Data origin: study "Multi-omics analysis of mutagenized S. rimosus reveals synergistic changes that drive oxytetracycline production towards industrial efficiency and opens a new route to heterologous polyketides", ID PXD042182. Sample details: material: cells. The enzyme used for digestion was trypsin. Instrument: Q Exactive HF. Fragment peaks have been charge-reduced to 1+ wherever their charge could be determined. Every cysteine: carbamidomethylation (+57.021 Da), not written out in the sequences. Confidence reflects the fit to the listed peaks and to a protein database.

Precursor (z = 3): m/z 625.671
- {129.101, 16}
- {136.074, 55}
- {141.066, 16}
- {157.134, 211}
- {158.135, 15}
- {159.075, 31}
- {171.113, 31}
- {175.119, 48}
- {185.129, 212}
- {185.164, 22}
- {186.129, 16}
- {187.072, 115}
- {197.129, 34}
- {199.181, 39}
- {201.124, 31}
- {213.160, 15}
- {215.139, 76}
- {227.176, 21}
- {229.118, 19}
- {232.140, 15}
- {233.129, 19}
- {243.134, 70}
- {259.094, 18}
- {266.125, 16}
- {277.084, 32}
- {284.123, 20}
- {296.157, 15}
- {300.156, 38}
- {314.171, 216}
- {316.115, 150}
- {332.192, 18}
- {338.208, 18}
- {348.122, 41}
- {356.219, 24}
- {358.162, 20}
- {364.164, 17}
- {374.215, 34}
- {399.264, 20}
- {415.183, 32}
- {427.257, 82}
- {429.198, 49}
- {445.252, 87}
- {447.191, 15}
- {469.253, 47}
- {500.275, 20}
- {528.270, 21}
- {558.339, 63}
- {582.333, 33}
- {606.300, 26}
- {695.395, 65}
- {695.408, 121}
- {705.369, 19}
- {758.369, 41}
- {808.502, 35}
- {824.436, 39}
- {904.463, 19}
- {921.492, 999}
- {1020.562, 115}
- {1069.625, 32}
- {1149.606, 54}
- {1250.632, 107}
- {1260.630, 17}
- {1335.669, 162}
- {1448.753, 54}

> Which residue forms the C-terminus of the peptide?
Arginine (R)

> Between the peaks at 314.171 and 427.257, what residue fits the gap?
The two peaks differ by 113.086; this matches leucine or isoleucine (L/I), residue mass 113.084.

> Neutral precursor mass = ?
1873.991 Da [(m/z − 1.00728) × 3].

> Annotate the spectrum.
m/z 921.492: y9+
m/z 314.171: b3+
m/z 185.129: b2+
m/z 157.134: a2+
m/z 1335.669: y13+
m/z 316.115: internal GEE
m/z 1020.562: y10+
m/z 187.072: internal GE
m/z 445.252: y5+
m/z 427.257: b4+
m/z 215.139: internal LE-CO
m/z 243.134: internal LE
m/z 695.395: y7+
m/z 558.339: y6+
m/z 1448.753: y14+
m/z 1149.606: y11+
m/z 429.198: internal LGEE
m/z 175.119: y1+
m/z 824.436: y8+
m/z 199.181: internal IL-CO
m/z 300.156: internal LGE
m/z 374.215: y4+
m/z 197.129: internal VP
m/z 415.183: internal GEEV
m/z 171.113: internal LG
m/z 201.124: internal EV-CO
m/z 356.219: internal LEI
m/z 227.176: internal IL
m/z 358.162: internal EEV
m/z 399.264: a4+
m/z 229.118: internal EV
m/z 904.463: y9-NH3+
m/z 338.208: internal LEI-H2O
m/z 259.094: internal EE
m/z 364.164: internal PEH
m/z 1260.630: y12-H2O+
m/z 296.157: b3-H2O+
m/z 158.135: a2+ isotope
m/z 232.140: y2+

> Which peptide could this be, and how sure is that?
1. ALEILGEEVPEHLAAAGR (firm)

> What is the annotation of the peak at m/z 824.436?
m/z 824.436 = y8+; the last 8 residues (EHLAAAGR), charge 1+.

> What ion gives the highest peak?
Peak at m/z 921.492, assigned y9+: the last 9 residues (PEHLAAAGR), charge 1+.